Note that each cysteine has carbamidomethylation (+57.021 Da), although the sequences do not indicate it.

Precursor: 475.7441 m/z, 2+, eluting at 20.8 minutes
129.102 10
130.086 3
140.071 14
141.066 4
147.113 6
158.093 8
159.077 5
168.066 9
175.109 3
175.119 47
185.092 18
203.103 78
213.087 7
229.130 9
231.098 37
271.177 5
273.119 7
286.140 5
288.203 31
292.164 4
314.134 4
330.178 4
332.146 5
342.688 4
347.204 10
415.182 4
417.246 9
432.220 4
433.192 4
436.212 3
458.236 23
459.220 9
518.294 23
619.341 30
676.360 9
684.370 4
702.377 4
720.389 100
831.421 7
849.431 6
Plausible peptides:
1. TETTTEIR	confident, 99%
Mods: none; Matched intensity: 71%; Bonds covered: 7 of 7; Observed mass: 949.474 Da; Residues the ladder does not order: none
Peak identities:
* 158.093 = y1-NH3
* 175.119 = y1
* 203.103 = a2
* 213.087 = b2-H2O
* 231.098 = b2
* 271.177 = y2-NH3
* 288.203 = y2
* 314.134 = b3-H2O
* 332.146 = b3
* 415.182 = b4-H2O
* 417.246 = y3
* 433.192 = b4
* 518.294 = y4
* 619.341 = y5
* 702.377 = y6-H2O
* 720.389 = y6
* 831.421 = y7-H2O
* 849.431 = y7

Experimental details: Taxonomy: Homo sapiens. Sample details: clinical group: histologically normal; time: adult; material: retina; extract: basic reversed-phase peptide fractionation; method: basic reversed-phase fractionation, LTQ Orbitrap Elite; fraction: 09. The proteins underwent trypsin digestion. The method of fragmentation was HCD.